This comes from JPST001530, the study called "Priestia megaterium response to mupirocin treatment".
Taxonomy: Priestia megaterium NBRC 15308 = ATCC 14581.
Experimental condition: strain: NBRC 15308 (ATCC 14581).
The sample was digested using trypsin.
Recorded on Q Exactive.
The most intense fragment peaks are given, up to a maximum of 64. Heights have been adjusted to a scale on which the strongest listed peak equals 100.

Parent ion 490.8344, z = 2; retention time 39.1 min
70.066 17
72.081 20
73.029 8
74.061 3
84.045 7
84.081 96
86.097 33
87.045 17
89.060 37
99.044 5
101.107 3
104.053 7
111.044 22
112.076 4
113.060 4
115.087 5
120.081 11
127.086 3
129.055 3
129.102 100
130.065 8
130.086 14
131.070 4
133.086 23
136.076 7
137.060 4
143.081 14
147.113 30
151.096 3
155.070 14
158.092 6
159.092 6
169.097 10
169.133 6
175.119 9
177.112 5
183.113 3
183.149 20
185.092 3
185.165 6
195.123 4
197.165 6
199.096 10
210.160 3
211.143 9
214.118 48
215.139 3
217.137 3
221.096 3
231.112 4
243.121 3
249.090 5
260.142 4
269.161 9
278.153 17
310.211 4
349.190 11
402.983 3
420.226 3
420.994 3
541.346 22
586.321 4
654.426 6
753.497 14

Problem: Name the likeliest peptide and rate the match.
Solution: KVVLPIVGR, 99%

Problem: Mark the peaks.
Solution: 84.08 [imm. K-NH3]; 86.10 [imm. L/I]; 541.35 [y5]; 72.08 [imm. V]; 70.07 [imm. P]; 753.50 [y7]; 175.12 [y1]; 211.14 [b2-NH3]; 654.43 [y6]; 158.09 [y1-NH3]; 310.21 [b3-NH3]; 210.16 [b2-H2O]; 101.11 [a1]